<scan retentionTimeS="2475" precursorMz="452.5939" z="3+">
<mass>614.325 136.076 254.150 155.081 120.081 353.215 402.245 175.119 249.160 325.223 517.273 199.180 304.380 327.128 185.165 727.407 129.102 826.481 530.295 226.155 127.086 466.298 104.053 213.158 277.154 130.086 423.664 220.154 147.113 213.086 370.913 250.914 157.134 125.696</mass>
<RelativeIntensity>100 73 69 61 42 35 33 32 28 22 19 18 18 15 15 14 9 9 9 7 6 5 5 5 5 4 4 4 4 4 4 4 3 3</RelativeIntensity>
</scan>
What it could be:
- YLPGVVLPDNIR (confidence 0.99)
Modified residues: none | Chemical formula: C63H102N16O17 | Monoisotopic mass: 1354.7609 Da | Bonds covered: 7 of 11 | Protein match: Glycerol-3-phosphate dehydrogenase [NAD(+)] (PCOR1329_LOCUS69153, A0ABN9WT98) | Residues: 38-49 | Precursor neutral mass: 1354.760 Da
Assigned peaks: {"y5+": 614.325, "imm Y": 136.076, "internal PGV": 254.150, "internal PG": 155.081, "internal PGVV": 353.215, "y3+": 402.245, "y1+": 175.119, "a2+": 249.160, "y4+": 517.273, "internal PDN": 327.128, "internal VL-CO": 185.165, "y6+": 727.407, "y7+": 826.481, "b5+": 530.295, "internal PG-CO": 127.086, "internal PGVVL": 466.298, "internal VL": 213.158, "b2+": 277.154, "internal PD": 213.086}

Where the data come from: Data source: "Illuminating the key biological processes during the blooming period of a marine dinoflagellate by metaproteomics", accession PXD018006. The origin of the sample is Prorocentrum donghaiense. Recorded for this sample: material: cells (field phytoplankton); setting: coastal sea, dinoflagellate bloom area; extract: tryptic peptides, high-pH reversed-phase fraction. The protein sample was treated with trypsin for digestion. Spectra were recorded on Q Exactive HF using HCD fragmentation.